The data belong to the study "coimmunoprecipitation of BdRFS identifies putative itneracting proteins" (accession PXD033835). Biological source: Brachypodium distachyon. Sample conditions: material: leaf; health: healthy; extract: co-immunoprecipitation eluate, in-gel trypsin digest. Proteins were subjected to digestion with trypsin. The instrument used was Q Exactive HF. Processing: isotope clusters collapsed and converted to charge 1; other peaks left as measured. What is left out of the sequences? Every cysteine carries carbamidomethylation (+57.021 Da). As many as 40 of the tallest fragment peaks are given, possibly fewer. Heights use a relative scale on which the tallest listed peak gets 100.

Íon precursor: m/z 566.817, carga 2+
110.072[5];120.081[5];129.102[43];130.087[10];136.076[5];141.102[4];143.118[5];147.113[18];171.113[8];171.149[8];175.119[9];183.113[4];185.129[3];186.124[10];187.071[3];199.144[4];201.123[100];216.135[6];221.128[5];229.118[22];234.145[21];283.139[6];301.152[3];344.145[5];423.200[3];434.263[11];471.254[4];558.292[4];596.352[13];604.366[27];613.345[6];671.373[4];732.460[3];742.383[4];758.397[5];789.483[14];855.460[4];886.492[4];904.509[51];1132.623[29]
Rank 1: DIDGKGISLSK
Posterior probability: 90%
Modifications: none
Molecular formula: C48H85N13O18
Calculated monoisotopic mass: 1131.6136 Da
Matched intensity: 78%
Backbone bonds with an ion: 7 of 10
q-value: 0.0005
Protein match: Glutathione peroxidase (LOC100823240, I1H099)
Protein's organism: Brachypodium distachyon
Precursor neutral mass: 1131.619 Da
Annotation: 129.10 = y1-18, 130.09 = y1-17, 143.12 = int. GI-28, 147.11 = y1, 171.11 = int. GI, 186.12 = int. GK, 201.12 = a2, 216.14 = y2-18, 229.12 = b2, 234.15 = y2, 301.15 = int. DGK, 344.15 = b3, 434.26 = y4, 604.37 = y6, 732.46 = y7, 789.48 = y8, 886.49 = y9-18, 904.51 = y9, 1132.62 = precursor